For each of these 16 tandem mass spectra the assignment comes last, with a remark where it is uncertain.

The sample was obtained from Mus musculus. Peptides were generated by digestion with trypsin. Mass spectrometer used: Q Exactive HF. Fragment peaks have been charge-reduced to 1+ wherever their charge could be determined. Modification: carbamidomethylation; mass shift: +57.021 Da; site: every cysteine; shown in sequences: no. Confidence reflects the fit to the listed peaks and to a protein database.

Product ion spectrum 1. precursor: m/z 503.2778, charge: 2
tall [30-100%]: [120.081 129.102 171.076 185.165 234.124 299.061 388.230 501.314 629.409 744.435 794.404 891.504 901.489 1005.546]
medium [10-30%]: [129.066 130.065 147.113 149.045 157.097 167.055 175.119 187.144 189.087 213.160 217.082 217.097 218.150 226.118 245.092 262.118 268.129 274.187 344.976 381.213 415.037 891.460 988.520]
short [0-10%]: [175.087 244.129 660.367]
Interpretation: NFDKLNVR
How sure: confident, 99%
Alternatives: nothing close
Mass error: +0.7 ppm
Residues whose order the peaks leave open: none
Matched peaks:
a2 234.124
y6 744.435
imm(F) 120.081
y4 501.314
y5 629.409
precursor 1005.546
y3 388.230
y7 891.504
y1 175.119
b2 262.118
b2-NH3 245.092
y2 274.187
internal-DK 244.129

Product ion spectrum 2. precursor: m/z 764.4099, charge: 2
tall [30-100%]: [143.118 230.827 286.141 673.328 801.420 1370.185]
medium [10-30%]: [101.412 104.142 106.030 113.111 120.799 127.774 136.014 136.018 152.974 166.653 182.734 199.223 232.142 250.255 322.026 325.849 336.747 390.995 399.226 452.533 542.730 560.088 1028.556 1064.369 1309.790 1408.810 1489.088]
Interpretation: GIDLTQVKGTGPEGR
How sure: fairly confident, 90%
Alternatives: nothing close
Mass error: -0.0 ppm
Residues whose order the peaks leave open: G1-D3, Q6-V7, G9-E13, G14-R15
Matched peaks:
y7 673.328
b3 286.141
y8 801.420
a2 143.118
y10 1028.556
b4 399.226
y2 232.142

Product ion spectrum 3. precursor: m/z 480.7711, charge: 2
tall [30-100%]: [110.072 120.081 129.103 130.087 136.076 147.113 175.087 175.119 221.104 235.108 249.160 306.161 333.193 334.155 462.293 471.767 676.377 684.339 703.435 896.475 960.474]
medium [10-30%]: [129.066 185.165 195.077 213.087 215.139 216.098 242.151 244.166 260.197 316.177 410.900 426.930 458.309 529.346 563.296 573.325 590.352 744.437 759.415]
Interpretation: QELQTTLK
How sure: confident, 99%
Alternatives: nothing close
Mass error: -1.2 ppm
Residues whose order the peaks leave open: Q1-E2
Matched peaks:
y1 147.113
y1-H2O 129.103
precursor-H2O²⁺ 471.767
y1-NH3 130.087
y4 462.293
y6 703.435
y5-NH3 573.325
y5 590.352
y2 260.197

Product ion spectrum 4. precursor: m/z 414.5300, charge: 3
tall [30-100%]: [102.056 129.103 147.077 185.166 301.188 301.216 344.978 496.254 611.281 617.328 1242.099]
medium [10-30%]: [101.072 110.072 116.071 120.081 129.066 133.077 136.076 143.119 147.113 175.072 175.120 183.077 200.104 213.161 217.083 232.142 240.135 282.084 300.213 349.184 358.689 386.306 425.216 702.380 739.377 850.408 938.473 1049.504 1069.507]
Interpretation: SSEAQKDFSSR
How sure: confident, 99%
Alternatives: nothing close
Mass error: -0.2 ppm
Residues whose order the peaks leave open: A4-Q5
Matched peaks:
y4 496.254
imm(E) 102.056
y5 611.281
a2 147.077
y3 349.184
y6 739.377
b2 175.072
y1 175.120
y9-H2O 1049.504
y8 938.473
imm(Q) 101.072
imm(F) 120.081
y7-H2O²⁺ 425.216
y7-NH3 850.408

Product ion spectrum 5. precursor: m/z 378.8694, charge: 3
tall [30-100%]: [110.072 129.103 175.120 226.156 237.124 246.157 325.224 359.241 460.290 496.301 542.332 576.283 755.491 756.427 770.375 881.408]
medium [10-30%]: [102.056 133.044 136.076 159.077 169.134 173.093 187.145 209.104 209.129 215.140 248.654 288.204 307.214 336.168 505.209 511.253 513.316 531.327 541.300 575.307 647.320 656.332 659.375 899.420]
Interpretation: CSKEVATAIR
How sure: confident, 99%
Alternatives: nothing close
Mass error: +0.1 ppm
Residues whose order the peaks leave open: C1-E4
Matched peaks:
y3 359.241
y4 460.290
y1 175.120
y5 531.327
y2 288.204
b4 505.209
a1 133.044
y5-H2O 513.316
imm(E) 102.056

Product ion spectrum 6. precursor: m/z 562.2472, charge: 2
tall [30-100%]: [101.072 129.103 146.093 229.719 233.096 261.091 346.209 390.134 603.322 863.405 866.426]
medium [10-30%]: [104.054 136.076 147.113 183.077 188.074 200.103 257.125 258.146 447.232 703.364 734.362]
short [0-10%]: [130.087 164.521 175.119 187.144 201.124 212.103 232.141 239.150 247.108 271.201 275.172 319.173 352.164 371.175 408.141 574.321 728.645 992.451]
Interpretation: MEEMGVQSGR
How sure: confident, 99%
Alternatives: nothing close
Mass error: +0.1 ppm
Residues whose order the peaks leave open: G5-V6
Matched peaks:
imm(Q) 101.072
y6 603.322
y8 863.405
a2 233.096
b2 261.091
b3 390.134
y7 734.362
imm(M) 104.054
y4 447.232
y1 175.119
y3 319.173
y2 232.141
y9 992.451

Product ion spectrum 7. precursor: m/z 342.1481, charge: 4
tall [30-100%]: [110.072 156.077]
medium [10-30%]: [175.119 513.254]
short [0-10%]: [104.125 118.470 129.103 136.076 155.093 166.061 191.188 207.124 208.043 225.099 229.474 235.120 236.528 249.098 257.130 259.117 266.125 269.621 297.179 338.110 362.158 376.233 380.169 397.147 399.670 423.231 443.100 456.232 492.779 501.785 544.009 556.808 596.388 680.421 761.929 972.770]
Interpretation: SHDGPGGNMGSGHR
How sure: fairly confident, 90%
Alternatives: nothing close
Mass error: -0.5 ppm
Residues whose order the peaks leave open: S1-H2, D3-G4, P5-M9, S11-H13
Matched peaks:
imm(H) 110.072
y1 175.119
y5 513.254
b2 225.099
b4 397.147
y5²⁺ 257.130
y8-NH3²⁺ 399.670
y4 456.232

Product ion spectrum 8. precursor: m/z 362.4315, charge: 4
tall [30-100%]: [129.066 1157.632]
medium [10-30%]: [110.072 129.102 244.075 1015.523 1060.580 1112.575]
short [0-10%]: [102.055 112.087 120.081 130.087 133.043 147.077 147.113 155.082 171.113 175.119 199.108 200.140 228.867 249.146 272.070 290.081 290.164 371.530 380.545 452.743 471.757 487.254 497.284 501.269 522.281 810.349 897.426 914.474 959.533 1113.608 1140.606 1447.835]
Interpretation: QTSSERPQDSRR
How sure: leaning, 70%
Alternatives: nothing close
Matched peaks:
y9-H2O 1112.575
y7 914.474
y1 175.119
imm(E) 102.055
y8²⁺ 522.281
imm(R-NH3) 112.087

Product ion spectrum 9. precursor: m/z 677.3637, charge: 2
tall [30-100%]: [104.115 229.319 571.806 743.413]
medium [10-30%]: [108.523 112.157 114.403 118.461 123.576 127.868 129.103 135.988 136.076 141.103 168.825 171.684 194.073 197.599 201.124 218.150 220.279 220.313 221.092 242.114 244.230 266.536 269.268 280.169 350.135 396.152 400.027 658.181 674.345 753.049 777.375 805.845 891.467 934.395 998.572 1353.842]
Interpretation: SPGNGVVPSPLMAK
How sure: fairly confident, 90%
Alternatives: nothing close
Mass error: +0.5 ppm
Residues whose order the peaks leave open: S1-G3, G5-V7, P8-M12, A13-K14
Matched peaks:
y7 743.413
y1-H2O 129.103
b5-NH3 396.152
y2 218.150
b3 242.114
y2-NH3 201.124
b9-H2O 777.375
y10 998.572

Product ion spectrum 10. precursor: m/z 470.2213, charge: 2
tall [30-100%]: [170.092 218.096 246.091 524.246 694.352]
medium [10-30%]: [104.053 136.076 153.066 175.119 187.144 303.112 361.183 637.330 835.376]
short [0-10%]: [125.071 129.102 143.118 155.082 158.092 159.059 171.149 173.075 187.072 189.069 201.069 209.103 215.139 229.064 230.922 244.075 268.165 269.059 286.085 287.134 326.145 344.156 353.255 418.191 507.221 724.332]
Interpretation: NMGLYGER
How sure: confident, 99%
Alternatives: nothing close
Mass error: +0.0 ppm
Residues whose order the peaks leave open: N1-M2, G6-E7
Matched peaks:
y6 694.352
y4 524.246
a2 218.096
b2 246.091
y1 175.119
y3 361.183
b3 303.112
imm(M) 104.053
imm(Y) 136.076
y5 637.330
b2-NH3 229.064
y3-NH3 344.156
y1-NH3 158.092
y2-NH3 287.134
internal-GE 187.072
b3-NH3 286.085
y4-NH3 507.221
internal-MG 189.069

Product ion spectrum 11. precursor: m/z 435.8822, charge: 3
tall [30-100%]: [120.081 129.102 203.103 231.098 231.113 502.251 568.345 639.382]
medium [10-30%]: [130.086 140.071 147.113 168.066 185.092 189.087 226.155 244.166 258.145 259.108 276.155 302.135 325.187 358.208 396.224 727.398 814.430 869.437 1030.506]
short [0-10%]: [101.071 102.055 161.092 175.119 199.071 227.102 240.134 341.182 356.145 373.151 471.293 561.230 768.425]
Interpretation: QFDTSPKPEEK
How sure: confident, 99%
Alternatives: nothing close
Mass error: -0.1 ppm
Residues whose order the peaks leave open: Q1-F2, D3-T4, P6-K7
Matched peaks:
y3²⁺ 203.103
y1-H2O 129.102
imm(F) 120.081
y4 502.251
y6 727.398
y1 147.113
y2-H2O 258.145
y2 276.155
y1-NH3 130.086
y7 814.430
b2-NH3 259.108
y9 1030.506
b3-H2O 373.151
a1 101.071
b5-H2O 561.230
internal-PEE 356.145
imm(E) 102.055

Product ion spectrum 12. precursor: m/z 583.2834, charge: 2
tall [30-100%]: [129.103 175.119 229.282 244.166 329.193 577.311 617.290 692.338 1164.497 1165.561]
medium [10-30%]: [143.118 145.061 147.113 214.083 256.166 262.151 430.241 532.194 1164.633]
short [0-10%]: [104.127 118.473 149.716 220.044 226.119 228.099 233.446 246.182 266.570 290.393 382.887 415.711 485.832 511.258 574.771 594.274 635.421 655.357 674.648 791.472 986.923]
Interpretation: GSSNKDFTPGR
How sure: confident, 99%
Alternatives: nothing close
Mass error: -0.1 ppm
Residues whose order the peaks leave open: G1-S2, S3-K5, P9-G10
Matched peaks:
y6 692.338
precursor 1165.561
y3 329.193
y1 175.119
y5 577.311
y4 430.241
b2 145.061
b3-H2O 214.083
precursor-NH3²⁺ 574.771
y9²⁺ 511.258

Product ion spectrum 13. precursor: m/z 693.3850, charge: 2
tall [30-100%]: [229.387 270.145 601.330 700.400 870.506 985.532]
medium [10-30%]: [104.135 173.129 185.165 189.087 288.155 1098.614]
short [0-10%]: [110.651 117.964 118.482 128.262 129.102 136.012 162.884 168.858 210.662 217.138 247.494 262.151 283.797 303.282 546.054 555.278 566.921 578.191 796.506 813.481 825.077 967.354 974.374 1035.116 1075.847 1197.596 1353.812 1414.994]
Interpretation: TSVLDGIVPIESR
How sure: confident, 99%
Alternatives: nothing close
Mass error: -0.5 ppm
Residues whose order the peaks leave open: T1-S2, P9-E11, S12-R13
Matched peaks:
b3-H2O 270.145
y5 601.330
y8 870.506
y9 985.532
y6 700.400
b3 288.155
y10 1098.614
b2 189.087
y7 813.481
b6-H2O 555.278
y2 262.151

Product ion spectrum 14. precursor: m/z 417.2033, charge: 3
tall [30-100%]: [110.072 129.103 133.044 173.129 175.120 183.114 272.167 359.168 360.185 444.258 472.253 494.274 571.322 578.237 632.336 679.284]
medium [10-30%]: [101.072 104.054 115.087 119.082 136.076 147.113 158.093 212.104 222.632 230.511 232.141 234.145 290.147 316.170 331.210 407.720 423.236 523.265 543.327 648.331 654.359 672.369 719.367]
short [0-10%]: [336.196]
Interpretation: SDRIVTCGADR
How sure: confident, 99%
Alternatives: nothing close
Mass error: -0.0 ppm
Residues whose order the peaks leave open: S1-R3, C7-A9
Matched peaks:
y1 175.120
y5 578.237
b3 359.168
b4 472.253
b5 571.322
y6 679.284
imm(C(cam)) 133.044
a4 444.258
a5 543.327
b6-H2O 654.359
b6 672.369
y2 290.147
y1-NH3 158.093

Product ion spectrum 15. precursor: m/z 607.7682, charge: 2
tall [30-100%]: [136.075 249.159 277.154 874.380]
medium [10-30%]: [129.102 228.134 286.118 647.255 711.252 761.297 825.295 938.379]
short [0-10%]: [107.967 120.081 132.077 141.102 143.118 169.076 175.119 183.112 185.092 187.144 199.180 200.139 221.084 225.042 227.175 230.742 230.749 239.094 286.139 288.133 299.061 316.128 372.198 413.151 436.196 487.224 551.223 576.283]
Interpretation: YLLNCDNM[Oxidation]R
How sure: confident, 99%
Alternatives: nothing close
Mass error: -0.1 ppm
Residues whose order the peaks leave open: Y1-L2, N7-M8
Matched peaks:
a2 249.159
imm(Y) 136.075
b2 277.154
y7-CH4SO 874.380
y6 825.295
y7 938.379
y6-CH4SO 761.297
y5 711.252
y5-CH4SO 647.255
internal-LN 228.134
y1 175.119
y4 551.223
y3-CH4SO 372.198
internal-LL-CO 199.180
y3 436.196
internal-LN-CO 200.139
y6²⁺ 413.151
y4-CH4SO 487.224
internal-LL 227.175

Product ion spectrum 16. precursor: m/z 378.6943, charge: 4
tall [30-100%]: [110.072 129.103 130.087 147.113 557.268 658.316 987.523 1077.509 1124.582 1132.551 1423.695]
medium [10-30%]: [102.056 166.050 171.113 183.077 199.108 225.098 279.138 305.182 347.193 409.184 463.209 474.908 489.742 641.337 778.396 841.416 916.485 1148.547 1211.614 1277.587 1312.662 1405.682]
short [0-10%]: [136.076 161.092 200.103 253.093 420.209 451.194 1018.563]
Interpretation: AQTSHANLRADAEK
How sure: confident, 99%
Alternatives: nothing close
Mass error: -0.5 ppm
Residues whose order the peaks leave open: A1-Q2, N7-D11, A12-E13
Matched peaks:
y1-H2O 129.103
y10 1124.582
y1-NH3 130.087
imm(H) 110.072
y1 147.113
y13-NH3 1423.695
y9 987.523
y11 1211.614
b11-NH3 1148.547
b2-NH3 183.077
imm(E) 102.056
y8 916.485
internal-SH 225.098
y3 347.193
y12 1312.662
b2 200.103